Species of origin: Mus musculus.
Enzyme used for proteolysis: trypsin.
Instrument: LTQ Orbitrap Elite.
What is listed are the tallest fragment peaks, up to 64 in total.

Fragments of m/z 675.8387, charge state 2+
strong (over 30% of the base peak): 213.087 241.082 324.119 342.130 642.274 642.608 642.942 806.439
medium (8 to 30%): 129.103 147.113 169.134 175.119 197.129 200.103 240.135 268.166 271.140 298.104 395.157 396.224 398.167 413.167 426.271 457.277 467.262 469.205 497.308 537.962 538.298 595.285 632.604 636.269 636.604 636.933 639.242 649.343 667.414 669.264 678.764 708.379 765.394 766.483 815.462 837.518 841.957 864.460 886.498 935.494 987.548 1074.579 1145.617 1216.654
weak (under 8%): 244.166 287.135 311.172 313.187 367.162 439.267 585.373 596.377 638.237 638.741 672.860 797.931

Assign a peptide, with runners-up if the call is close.
ESAQAVAVALS[Phospho]PK
Confidence in the match: high
Alternative assignments: none in contention

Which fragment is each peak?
{"129.103": "y1-H2O", "667.414": "y7-H3PO4", "497.308": "y5-H3PO4", "765.394": "y7", "864.460": "y8", "935.494": "y9", "766.483": "y8-H3PO4", "469.205": "b5-H2O", "837.518": "y9-H3PO4", "426.271": "y4-H3PO4", "398.167": "b4-H2O", "147.113": "y1", "595.285": "y5", "313.187": "y3-H3PO4", "596.377": "y6-H3PO4", "244.166": "y2"}

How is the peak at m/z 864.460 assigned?
Assignment for m/z 864.460: y8, i.e. the last 8 residues (VAVALSPK), charge 1+.